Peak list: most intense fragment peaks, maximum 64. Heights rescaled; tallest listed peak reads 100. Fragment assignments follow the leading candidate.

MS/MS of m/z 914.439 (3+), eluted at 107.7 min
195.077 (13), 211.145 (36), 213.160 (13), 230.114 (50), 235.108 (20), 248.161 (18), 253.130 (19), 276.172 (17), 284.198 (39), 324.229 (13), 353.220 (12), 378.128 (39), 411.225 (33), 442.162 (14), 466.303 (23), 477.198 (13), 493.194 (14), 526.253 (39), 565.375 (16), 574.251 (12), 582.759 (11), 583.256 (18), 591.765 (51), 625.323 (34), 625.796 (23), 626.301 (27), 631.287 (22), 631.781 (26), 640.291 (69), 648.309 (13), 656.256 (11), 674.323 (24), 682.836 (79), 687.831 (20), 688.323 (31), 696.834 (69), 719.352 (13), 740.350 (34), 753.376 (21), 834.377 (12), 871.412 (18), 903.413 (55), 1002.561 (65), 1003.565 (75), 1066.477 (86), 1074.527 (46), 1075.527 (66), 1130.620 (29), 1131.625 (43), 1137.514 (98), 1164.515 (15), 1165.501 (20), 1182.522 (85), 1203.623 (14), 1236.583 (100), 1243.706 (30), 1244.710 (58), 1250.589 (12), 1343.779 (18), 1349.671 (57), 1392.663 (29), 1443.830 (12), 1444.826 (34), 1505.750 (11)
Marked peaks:
mz,ion
1236.583,y10
1137.514,y9
1066.477,y8
1182.522,b10
640.291,b11^2+
696.834,b12^2+
1349.671,y11
903.413,y7
591.765,b10^2+
526.253,y4
211.145,internal PL
625.323,y5
740.350,y6
411.225,y3
688.323,b12-17^2+
1392.663,b12
631.781,b11-17^2+
631.287,b11-18^2+
753.376,b13^2+
1165.501,b10-17
687.831,b12-18^2+
235.108,b4^2+
248.161,y2
583.256,b10-17^2+
1164.515,b10-18
493.194,internal YDVD
442.162,internal YYD
719.352,b6
213.160,internal IV
324.229,internal PLI
834.377,b7
582.759,b10-18^2+
1505.750,b13
Putative IDs:
* (-17.03)-QKDNIHDFSNPLIVAYYDVDYTK [near certain, 99%]
Chemical formula: C126H181N29O40
Calculated monoisotopic mass: 2740.3021 Da
Matched intensity: 56%
Bond coverage: 15 of 22
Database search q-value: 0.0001
From protein: Protein disulfide-isomerase (erp57, Q587N3)
Organism: Bombyx mori
Observed mass: 2740.295 Da
Order not shown by the fragments: Q1-N4, I5-H6, F8-N10, T22-K23
Looks chimeric with: GLLVTVIQPITSQTISR/2 at m/z 913.54, with b3 284.198, y9 1002.561, y10 1130.620, y11 1243.706, y13 1443.830

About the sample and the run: The sample is from Bombyx mori. Sample details: material: whole animal; time: pupa, day 3 post-pupation; stage: pupa. The protease here was trypsin. Fragmentation by HCD; spectra measured on Orbitrap Exploris 480.